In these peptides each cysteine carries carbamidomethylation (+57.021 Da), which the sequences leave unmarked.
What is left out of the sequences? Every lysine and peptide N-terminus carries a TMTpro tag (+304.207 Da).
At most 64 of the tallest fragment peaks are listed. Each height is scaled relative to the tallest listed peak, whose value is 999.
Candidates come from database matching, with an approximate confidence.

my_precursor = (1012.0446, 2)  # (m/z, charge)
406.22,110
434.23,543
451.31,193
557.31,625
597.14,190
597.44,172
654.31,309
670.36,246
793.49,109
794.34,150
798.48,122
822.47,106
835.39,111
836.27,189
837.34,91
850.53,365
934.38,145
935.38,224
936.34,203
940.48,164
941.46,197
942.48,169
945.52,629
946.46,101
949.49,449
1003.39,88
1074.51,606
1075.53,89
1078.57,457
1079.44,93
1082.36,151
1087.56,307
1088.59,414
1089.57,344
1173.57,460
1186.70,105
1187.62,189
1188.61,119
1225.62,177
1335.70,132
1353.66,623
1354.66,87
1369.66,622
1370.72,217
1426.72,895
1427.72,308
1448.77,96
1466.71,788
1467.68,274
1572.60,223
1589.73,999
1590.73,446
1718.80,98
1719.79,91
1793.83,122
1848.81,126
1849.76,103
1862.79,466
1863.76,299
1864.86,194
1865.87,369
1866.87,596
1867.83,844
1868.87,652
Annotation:
557.31 y5
670.36 y6
798.48 y7
945.52 y8
1074.51 y9
1173.57 y10
1369.66 y12
1426.72 y13
1589.73 y14
434.23 b1
597.14 b2
654.31 b3
850.53 b5
949.49 b6
1078.57 b7
1225.62 b8
1353.66 b9
1466.71 b10
1848.81 b14
1335.70 b9-H2O
1448.77 b10-H2O
406.22 a1
822.47 a5
946.46 y8 isotope
1075.53 y9 isotope
1079.44 b7 isotope
1354.66 b9 isotope
1370.72 y12 isotope
1427.72 y13 isotope
1467.68 b10 isotope
1590.73 y14 isotope
1849.76 b14 isotope
Best candidate: EYGPVVEFQLPGVER
Reliability: confident
Formula: C87[13C]7H144N20[15N]2O27
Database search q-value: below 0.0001
Organism: Streptomyces formicae
Precursor neutral mass: 2022.075 Da
Stretches of unproven order: P4-V5, P11-E14

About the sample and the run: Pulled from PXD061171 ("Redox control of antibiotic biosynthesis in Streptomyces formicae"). Sample: Streptomyces formicae. Sample details: material: whole-cell biomass; medium: SFM agar; time: 5 days growth. Proteins were digested with trypsin. Setup: Orbitrap Eclipse, CID. Fragment tolerance: 0.5 m/z.